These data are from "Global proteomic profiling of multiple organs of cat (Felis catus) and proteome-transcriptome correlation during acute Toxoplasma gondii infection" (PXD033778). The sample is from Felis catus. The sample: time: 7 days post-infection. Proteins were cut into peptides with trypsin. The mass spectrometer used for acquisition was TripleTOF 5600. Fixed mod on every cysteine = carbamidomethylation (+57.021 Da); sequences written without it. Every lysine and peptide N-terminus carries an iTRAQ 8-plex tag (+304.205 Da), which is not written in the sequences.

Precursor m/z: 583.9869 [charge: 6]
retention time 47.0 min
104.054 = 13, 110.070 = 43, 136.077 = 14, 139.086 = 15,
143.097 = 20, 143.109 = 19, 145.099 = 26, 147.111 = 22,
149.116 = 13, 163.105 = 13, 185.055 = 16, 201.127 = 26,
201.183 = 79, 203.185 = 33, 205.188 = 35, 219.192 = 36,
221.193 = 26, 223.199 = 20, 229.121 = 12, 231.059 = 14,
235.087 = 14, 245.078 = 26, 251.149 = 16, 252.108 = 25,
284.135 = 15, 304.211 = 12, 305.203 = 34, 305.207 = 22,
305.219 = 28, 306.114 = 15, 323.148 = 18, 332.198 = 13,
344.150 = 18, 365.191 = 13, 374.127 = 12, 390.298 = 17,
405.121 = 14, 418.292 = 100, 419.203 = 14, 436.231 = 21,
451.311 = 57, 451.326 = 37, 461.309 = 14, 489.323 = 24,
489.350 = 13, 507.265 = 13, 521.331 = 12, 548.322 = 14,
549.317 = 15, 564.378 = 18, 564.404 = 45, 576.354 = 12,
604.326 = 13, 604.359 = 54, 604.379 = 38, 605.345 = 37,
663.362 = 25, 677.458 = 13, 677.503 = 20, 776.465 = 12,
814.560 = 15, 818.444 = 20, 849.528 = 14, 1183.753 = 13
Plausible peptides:
1. LADIDKDGMLDDEEFALANHLIK (prob. 90%)
Calculated monoisotopic mass: 3497.8844 Da
Precursor mass error: -1.9 ppm
Share of listed intensity explained: 30%
Bonds covered: 6 of 22
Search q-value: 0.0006
Protein match: EH domain containing 3 (EHD3, A0ABI7WSP7)
Protein positions: 487-509
Assigned peaks: y1 451.311; y2 564.404; y4 814.560; y8 1183.753; b1 418.292; b3 604.359; a1 390.298; ANH internal 323.148; FAL internal 332.198; NHL internal 365.191; LANH internal 436.231; DKD internal 663.362; imm(M) 104.054; imm(H) 110.070